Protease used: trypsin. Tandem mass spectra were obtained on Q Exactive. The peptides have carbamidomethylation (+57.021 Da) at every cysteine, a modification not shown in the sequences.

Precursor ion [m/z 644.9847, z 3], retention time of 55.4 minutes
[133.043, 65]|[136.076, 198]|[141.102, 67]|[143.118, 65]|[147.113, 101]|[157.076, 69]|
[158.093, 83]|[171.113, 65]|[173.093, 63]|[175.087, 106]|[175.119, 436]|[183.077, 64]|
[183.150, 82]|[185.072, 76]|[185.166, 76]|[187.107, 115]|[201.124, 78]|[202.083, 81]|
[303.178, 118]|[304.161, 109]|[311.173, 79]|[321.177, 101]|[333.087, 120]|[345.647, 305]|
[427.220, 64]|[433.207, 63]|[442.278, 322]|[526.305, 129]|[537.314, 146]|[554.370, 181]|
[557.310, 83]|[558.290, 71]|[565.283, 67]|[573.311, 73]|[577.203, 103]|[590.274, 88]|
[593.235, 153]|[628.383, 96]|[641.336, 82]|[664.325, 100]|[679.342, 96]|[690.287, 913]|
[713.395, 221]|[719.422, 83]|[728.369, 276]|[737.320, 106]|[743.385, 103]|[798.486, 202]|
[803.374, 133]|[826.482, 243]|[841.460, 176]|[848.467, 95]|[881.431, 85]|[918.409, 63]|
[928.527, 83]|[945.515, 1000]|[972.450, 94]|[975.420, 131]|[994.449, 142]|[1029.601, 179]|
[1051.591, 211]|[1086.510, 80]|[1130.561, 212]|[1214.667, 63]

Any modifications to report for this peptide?
No modifications to list.

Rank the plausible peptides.
KLIQAPFCGDIPCEER, probability 0.99

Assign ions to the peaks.
y5+ at 690.287, y1+ at 175.119, y5++ at 345.647, b10+ at 1130.561, b7+ at 798.486, b5+ at 554.370, y4+ at 593.235, y6+ at 803.374, y8+ at 975.420, int. CGD at 333.087, y2+ at 304.161, int. PFCGD at 577.203, y1-NH3+ at 158.093, immonium C(cam) at 133.043, y7+ at 918.409, y3+ at 433.207

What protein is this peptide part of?
proline--tRNA ligase (DPMN_099582, A0A9D4LEA6), residues 118 to 133.

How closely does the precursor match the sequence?
The theoretical m/z is 644.9817, which gives an error of +4.6 ppm.

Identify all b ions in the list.
b5, b7 and b10.

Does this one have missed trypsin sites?
1 missed, following K1.